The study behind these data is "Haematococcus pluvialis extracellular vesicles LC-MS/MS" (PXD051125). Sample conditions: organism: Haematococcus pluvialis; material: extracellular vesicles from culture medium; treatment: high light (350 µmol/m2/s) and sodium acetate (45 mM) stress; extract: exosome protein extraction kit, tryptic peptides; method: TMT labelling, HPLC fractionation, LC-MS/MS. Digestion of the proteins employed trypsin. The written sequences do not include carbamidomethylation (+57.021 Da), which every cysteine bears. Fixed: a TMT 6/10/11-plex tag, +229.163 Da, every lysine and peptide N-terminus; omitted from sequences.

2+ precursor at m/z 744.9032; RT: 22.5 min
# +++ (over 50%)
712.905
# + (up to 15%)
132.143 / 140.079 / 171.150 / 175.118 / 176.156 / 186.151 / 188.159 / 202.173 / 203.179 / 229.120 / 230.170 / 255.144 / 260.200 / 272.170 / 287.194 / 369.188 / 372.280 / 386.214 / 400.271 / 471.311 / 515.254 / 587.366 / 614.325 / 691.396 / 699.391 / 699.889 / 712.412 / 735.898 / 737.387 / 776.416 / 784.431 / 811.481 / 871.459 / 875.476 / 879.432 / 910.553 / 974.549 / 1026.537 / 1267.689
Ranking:
1. GLAM(ox)SAVVENPR, probability 0.99
Modified residues: oxidation on M4
Monoisotopic mass: 1487.7969 Da
Precursor mass error: -3.4 ppm
Explained intensity: 80%
Backbone bonds with an ion: 11 of 11
Protein match: Folate gamma-glutamyl hydrolase (HaLaN_31679, A0A6A0AI86)
Protein positions: 51-62
Order taken from the database: none
Peak annotations:
m/z 175.12: y1
m/z 230.17: cleaved tag
m/z 255.14: y2-NH3
m/z 272.17: y2
m/z 287.19: b1
m/z 369.19: y3-NH3
m/z 372.28: a2
m/z 386.21: y3
m/z 400.27: b2
m/z 471.31: b3
m/z 515.25: y4
m/z 614.33: y5
m/z 712.41: b6-CH4SO
m/z 712.91: parent-CH4SO++
m/z 735.90: parent-H2O++
m/z 776.42: b6
m/z 784.43: y7
m/z 811.48: b7-CH4SO
m/z 871.46: y8
m/z 875.48: b7
m/z 910.55: b8-CH4SO
m/z 974.55: b8